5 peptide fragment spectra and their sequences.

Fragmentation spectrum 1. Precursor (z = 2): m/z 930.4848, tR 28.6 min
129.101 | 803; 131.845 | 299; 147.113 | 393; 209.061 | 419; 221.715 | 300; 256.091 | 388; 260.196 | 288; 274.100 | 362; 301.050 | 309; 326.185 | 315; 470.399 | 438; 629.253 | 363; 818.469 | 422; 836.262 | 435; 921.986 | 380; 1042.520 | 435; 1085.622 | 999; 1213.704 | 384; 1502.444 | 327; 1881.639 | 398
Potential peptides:
  GDTASGGTKPAVVETGATIK [90%]
Formula: C78H134N22O30
Precursor mass error: -4.6 ppm
Taxon: Nitrospira moscoviensis
Assigned peaks:
129.10  y1-H2O
147.11  y1
256.09  b3-H2O
260.20  y2
274.10  b3
629.25  b8-H2O
818.47  y8
921.99  precursor-NH3++
1042.52  b12
1085.62  y11
1213.70  y12

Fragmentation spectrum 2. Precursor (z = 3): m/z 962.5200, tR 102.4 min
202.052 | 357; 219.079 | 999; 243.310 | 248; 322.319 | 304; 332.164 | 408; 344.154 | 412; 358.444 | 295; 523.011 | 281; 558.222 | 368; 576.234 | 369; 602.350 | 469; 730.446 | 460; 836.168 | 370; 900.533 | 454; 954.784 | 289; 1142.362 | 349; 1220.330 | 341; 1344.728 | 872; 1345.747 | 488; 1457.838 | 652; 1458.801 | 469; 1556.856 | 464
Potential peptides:
  AM(ox)LEDIAILTGGQVISEDLGIKLENVK [90%]
Formula: C126H217N31O43S
Precursor mass error: -3.0 ppm
Taxon: Nitrospira moscoviensis
Assigned peaks:
219.08  b2
332.16  b3
344.15  internal TGGQ
558.22  b5-H2O
576.23  b5
602.35  y5
730.45  y6
900.53  y8
1344.73  y12
1457.84  y13

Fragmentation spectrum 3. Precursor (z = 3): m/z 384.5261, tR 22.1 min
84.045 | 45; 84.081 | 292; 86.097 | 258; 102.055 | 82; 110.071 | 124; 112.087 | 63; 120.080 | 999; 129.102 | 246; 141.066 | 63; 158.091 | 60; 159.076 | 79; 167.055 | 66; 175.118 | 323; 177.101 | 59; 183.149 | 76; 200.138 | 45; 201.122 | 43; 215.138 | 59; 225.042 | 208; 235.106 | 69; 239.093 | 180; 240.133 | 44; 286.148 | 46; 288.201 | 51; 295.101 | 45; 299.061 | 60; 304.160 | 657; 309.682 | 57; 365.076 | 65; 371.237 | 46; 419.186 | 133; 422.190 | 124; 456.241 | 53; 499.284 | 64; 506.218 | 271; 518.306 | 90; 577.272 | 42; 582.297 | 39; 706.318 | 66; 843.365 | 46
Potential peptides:
  AKELGFSDER [99%]
Formula: C49H78N14O18
Precursor mass error: -4.7 ppm
Taxon: Nitrospira moscoviensis
Assigned peaks:
84.05  immonium E-H2O
84.08  immonium K-NH3
86.10  immonium L/I
102.06  immonium E
112.09  immonium R-NH3
120.08  immonium F
158.09  y1-NH3
175.12  y1
200.14  b2
235.11  internal FS
286.15  y2-H2O
304.16  y2
419.19  y3
499.28  b5
506.22  y4

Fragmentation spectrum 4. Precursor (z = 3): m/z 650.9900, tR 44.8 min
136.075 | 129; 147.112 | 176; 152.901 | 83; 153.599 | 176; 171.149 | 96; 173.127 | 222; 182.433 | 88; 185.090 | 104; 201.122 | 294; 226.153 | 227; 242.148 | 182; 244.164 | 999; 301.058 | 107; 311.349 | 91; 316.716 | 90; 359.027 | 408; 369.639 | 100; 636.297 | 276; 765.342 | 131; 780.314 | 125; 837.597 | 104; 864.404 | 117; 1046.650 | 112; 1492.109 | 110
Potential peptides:
  VTIDKDNSTIVEGYGDPK [90%]
Formula: C84H135N21O32
Precursor mass error: -5.1 ppm
Taxon: Nitrospira moscoviensis
Assigned peaks:
136.08  immonium Y
147.11  y1
173.13  a2
201.12  b2
226.15  y2-H2O
244.16  y2
636.30  y6
765.34  y7
864.40  y8

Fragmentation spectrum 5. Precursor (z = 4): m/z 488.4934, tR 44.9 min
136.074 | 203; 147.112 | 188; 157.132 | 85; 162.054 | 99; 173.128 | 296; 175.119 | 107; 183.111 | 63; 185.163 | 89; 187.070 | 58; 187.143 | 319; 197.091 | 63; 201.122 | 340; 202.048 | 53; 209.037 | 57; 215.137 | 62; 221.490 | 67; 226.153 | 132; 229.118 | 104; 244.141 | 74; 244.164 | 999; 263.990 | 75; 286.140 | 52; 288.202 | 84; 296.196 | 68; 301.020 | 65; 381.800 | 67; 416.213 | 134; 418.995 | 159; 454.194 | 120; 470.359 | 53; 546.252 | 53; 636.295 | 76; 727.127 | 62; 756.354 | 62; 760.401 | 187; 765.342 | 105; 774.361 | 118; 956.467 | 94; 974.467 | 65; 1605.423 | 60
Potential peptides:
  VTIDKDNSTIVEGYGDPK [90%]
Formula: C84H135N21O32
Precursor mass error: -7.0 ppm
Taxon: Nitrospira moscoviensis
Assigned peaks:
136.07  immonium Y
147.11  y1
173.13  a2
183.11  b2-H2O
187.07  internal EG
187.14  internal TI-CO
201.12  b2
215.14  internal TI
226.15  y2-H2O
229.12  internal ID
244.16  y2
286.14  internal VEG
296.20  b3-H2O
416.21  y4
636.30  y6
765.34  y7
956.47  b9-H2O
974.47  b9

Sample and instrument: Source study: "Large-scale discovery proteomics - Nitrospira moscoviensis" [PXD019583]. Material from Nitrospira moscoviensis was analysed. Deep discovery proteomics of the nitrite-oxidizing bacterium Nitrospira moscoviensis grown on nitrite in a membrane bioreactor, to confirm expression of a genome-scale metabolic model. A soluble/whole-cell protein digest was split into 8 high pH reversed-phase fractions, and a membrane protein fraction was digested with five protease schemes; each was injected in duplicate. Digest: trypsin. The measurements were made on Q Exactive.